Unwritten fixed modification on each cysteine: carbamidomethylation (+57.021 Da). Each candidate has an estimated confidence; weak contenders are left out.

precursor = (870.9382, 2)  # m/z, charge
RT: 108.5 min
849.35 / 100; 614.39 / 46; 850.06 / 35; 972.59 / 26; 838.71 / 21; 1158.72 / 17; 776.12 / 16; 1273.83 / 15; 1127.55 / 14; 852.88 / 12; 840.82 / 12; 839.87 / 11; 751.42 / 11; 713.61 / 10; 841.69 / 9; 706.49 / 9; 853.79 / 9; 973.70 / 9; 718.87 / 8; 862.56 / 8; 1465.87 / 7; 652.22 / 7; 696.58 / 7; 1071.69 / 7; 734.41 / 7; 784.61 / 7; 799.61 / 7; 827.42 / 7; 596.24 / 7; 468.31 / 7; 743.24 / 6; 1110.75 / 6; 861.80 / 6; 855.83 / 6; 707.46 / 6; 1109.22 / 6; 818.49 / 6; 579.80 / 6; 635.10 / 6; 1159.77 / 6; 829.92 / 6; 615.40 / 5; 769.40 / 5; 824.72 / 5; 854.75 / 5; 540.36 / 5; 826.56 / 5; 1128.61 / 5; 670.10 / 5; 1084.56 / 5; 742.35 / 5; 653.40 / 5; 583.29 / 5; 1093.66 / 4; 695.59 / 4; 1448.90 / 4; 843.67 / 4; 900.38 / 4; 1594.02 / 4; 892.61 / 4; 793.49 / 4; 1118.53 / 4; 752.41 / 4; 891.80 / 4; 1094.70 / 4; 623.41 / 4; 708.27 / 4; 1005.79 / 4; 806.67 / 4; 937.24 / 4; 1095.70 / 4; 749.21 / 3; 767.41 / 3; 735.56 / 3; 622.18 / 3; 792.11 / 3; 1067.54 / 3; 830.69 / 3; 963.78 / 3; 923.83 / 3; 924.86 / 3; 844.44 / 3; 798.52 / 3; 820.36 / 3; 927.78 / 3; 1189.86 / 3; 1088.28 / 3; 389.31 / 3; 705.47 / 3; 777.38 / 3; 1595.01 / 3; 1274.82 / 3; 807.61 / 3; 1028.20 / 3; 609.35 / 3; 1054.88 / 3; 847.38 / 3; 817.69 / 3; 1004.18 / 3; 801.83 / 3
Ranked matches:
  [Carbamyl]-FNYDSVMQVPKIEK (prob. 90%)
Modifications: carbamylation on the N-terminus
Elemental formula: C78H121N19O24S
Explained intensity: 32%
Backbone bonds with an ion: 10 of 13
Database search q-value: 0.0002
Protein match: Large ribosomal subunit protein uL5 (rplE, P12877)
Species: Bacillus subtilis
Observed mass: 1739.862 Da
Stretches of unproven order: N2-Y3, P10-K11, E13-K14
Explained peaks: 389.31 [y3] | 468.31 [b3] | 583.29 [b4] | 614.39 [y5] | 615.40 [y5 isotope] | 652.22 [b5-H2O] | 695.59 [y6-H2O] | 696.58 [y6-NH3] | 713.61 [y6] | 751.42 [b6-H2O] | 769.40 [b6] | 776.12 [y13^2] | 900.38 [b7] | 972.59 [y8] | 973.70 [y8 isotope] | 1071.69 [y9] | 1127.55 [b9] | 1128.61 [b9 isotope] | 1158.72 [y10] | 1159.77 [y10 isotope] | 1273.83 [y11] | 1274.82 [y11 isotope] | 1465.87 [b12]

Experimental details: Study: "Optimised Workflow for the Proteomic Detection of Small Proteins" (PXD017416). organism=Bacillus subtilis subsp. subtilis str. 168. Proteolysis: trypsin. The spectra were recorded with CID fragmentation. MS2 resolution: low (0.5 m/z tolerance).